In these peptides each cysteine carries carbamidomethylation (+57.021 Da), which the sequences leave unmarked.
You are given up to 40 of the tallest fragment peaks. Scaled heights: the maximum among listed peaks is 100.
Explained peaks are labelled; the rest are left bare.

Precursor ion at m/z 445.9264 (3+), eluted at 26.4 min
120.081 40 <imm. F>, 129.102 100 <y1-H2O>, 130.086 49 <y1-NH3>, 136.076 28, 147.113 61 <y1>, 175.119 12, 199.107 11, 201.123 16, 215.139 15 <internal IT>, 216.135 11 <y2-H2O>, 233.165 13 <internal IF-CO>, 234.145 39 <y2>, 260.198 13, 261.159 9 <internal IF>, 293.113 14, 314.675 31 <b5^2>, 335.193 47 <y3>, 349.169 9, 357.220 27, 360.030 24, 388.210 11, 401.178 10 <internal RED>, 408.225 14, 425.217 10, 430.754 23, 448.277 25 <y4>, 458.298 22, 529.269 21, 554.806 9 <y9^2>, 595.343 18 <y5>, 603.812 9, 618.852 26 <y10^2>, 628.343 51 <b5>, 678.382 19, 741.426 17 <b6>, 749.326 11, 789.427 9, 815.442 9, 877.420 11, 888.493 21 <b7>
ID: VKREDIFITSK 0.75 or VKREDLFITSK 0.20
These differ only by I and L, which have the same mass.

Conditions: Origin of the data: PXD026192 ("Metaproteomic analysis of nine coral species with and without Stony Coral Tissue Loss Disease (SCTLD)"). The sample: organism: Meandrina meandrites; material: coral nubbin (tissue with skeleton). Proteolysis: trypsin. Spectrometer: Orbitrap Fusion Lumos.